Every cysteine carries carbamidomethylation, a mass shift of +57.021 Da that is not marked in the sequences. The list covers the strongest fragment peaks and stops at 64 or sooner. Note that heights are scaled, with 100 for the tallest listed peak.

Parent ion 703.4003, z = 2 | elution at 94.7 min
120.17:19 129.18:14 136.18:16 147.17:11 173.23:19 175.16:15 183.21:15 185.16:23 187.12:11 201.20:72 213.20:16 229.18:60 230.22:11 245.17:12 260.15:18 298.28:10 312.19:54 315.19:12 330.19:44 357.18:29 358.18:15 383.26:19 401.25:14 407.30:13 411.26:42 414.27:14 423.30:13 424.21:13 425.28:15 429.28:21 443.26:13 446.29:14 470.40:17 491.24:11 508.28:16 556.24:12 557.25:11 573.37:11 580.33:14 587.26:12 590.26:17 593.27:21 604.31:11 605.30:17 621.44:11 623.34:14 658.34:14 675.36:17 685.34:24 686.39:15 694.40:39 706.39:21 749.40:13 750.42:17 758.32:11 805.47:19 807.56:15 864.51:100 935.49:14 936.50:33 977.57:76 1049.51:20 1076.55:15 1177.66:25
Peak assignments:
- 147.17: y1
- 260.15: y2
- 407.30: y3
- 508.28: y4
- 623.34: y5
- 807.56: y7
- 864.51: y8
- 977.57: y9
- 1076.55: y10
- 1177.66: y11
- 229.18: b2
- 330.19: b3
- 429.28: b4
- 129.18: y1-H2O
- 312.19: b3-H2O
- 411.26: b4-H2O
- 201.20: a2
- 401.25: a4
- 120.17: immonium F
Best hit: VETVIGIADTFLK 0.99
PTMs: none; Monoisotopic mass: 1404.7864 Da; Share of listed intensity explained: 47%; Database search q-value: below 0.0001

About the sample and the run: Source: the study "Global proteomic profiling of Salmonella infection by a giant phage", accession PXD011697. Sample conditions: organism: Salmonella enterica serovar Typhimurium; material: cells; medium: M9CA medium with glucose. Protease for the digest: trypsin. The peptides were measured on Orbitrap Fusion Lumos. Fragments were measured at unit resolution, so match them within 0.5 m/z.